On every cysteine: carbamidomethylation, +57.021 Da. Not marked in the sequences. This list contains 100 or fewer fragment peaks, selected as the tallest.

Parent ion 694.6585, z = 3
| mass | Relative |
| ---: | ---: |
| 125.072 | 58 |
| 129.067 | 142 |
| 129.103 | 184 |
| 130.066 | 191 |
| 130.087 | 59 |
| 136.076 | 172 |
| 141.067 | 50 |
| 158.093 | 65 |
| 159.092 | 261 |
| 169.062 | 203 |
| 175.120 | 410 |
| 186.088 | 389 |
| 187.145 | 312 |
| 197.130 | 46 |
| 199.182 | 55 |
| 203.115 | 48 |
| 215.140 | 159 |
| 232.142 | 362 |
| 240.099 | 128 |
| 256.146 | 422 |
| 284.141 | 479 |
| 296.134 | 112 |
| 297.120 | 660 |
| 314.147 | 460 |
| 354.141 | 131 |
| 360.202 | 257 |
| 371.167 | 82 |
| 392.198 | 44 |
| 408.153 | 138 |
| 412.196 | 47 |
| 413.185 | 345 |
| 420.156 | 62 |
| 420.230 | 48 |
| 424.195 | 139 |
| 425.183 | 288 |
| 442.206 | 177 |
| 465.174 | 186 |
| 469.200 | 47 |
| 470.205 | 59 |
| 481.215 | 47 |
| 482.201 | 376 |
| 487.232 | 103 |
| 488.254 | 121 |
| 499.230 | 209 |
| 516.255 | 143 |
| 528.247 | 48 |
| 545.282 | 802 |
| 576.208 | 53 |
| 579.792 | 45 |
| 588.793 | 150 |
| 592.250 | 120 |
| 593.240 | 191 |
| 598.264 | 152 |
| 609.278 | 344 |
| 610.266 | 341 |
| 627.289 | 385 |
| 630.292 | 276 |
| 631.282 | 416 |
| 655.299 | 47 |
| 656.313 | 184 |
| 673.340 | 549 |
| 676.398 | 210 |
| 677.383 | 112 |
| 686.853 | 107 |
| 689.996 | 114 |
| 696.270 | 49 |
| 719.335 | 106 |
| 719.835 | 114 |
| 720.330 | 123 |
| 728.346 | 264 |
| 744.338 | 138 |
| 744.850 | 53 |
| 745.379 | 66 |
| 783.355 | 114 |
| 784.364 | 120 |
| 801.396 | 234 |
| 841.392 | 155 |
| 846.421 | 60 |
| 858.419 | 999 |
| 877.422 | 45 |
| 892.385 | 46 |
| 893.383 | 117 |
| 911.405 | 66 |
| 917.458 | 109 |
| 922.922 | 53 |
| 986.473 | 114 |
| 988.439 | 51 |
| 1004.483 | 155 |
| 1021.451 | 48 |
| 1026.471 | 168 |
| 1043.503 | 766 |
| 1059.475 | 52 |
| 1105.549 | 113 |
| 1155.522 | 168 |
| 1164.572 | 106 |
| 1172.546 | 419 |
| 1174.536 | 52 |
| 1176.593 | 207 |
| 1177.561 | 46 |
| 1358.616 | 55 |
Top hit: QGQQGQPWEGQGQQGQQGR
Estimated probability: 99%
Modified residues: none
Monoisotopic mass: 2080.9423 Da
Matched intensity: 69%
Residues whose order the peaks leave open: Q1-G2
Ions assigned: 858.419 -> y8, 545.282 -> y5, 1043.503 -> y10, 297.120 -> b3-NH3, 673.340 -> y6, 284.141 -> internal PW, 314.147 -> b3, 256.146 -> internal PW-CO, 1172.546 -> y11, 175.120 -> y1, 186.088 -> b2, 627.289 -> b6, 482.201 -> b5-NH3, 232.142 -> y2, 413.185 -> internal PWE, 609.278 -> b6-H2O, 610.266 -> b6-NH3, 425.183 -> b4-NH3, 728.346 -> y13^2, 159.092 -> imm. W, 360.202 -> y3, 801.396 -> y7, 499.230 -> b5, 169.062 -> b2-NH3, 656.313 -> y6-NH3, 442.206 -> b4, 1155.522 -> y11-NH3, 1026.471 -> y10-NH3, 841.392 -> y8-NH3, 598.264 -> internal PWEGQ, 424.195 -> b4-H2O, 720.330 -> y13-NH3^2 M+1, 488.254 -> y4, 784.364 -> y7-NH3, 893.383 -> b8-NH3, 783.355 -> y14-H2O^2, 719.835 -> y13-NH3^2, 986.473 -> y9, 296.134 -> b3-H2O, 719.335 -> y13-H2O^2, 371.167 -> internal GQQG, 158.093 -> a2, 470.205 -> internal PWEG, 1358.616 -> y12, 1021.451 -> b9-H2O, 528.247 -> y5-NH3, 481.215 -> b5-H2O

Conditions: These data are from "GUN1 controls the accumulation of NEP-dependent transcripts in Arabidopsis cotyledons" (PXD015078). Sample origin: Arabidopsis thaliana. Sample details: strain: Col-0; genotype: wild type; material: seedlings (cotyledons); treatment: lincomycin; time: 6 days after sowing; extract: soluble protein fraction. The protease here was trypsin. Instrument of acquisition: Q Exactive.